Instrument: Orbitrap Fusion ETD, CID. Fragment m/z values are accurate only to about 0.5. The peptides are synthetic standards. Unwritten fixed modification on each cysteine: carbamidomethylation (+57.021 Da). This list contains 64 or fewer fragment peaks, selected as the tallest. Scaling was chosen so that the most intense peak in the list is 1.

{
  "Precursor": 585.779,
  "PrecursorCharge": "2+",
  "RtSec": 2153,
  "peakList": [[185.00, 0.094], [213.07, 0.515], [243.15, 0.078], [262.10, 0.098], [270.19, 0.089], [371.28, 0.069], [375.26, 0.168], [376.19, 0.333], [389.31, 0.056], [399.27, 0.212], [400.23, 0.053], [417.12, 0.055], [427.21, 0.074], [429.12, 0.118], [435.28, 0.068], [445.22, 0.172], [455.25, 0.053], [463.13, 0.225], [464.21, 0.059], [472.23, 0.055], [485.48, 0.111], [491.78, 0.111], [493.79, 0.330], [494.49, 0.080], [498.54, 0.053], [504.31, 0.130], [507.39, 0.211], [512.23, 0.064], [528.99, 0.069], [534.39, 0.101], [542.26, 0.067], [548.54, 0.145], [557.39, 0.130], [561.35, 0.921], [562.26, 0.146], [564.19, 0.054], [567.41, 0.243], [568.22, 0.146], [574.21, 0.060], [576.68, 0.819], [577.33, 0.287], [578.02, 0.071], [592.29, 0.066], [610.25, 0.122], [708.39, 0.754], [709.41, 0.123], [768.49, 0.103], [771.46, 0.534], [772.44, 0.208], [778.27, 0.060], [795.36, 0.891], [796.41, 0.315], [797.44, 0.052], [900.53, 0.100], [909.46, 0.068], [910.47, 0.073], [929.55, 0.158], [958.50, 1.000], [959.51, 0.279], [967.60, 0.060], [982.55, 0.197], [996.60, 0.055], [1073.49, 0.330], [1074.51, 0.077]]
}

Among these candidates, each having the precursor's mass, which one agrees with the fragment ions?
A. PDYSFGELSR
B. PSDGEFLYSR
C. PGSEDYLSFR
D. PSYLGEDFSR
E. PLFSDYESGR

PDYSFGELSR, labeled A.

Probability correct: 0.99
Peak labels: y2 at 262.10; y3 at 375.26; y4 at 504.31; y5 at 561.35; y6 at 708.39; y7 at 795.36; y8 at 958.50; y9 at 1073.49; b2 at 213.07; b3 at 376.19; b4 at 463.13; b5 at 610.25; b8 at 909.46; b9 at 996.60; b4-H2O at 445.22; b5-H2O at 592.29; a2 at 185.00; a4 at 435.28; precursor-H2O^2 at 576.68; b4 iso1 at 464.21; y5 iso1 at 562.26; y6 iso1 at 709.41; y8 iso1 at 959.51; y9 iso1 at 1074.51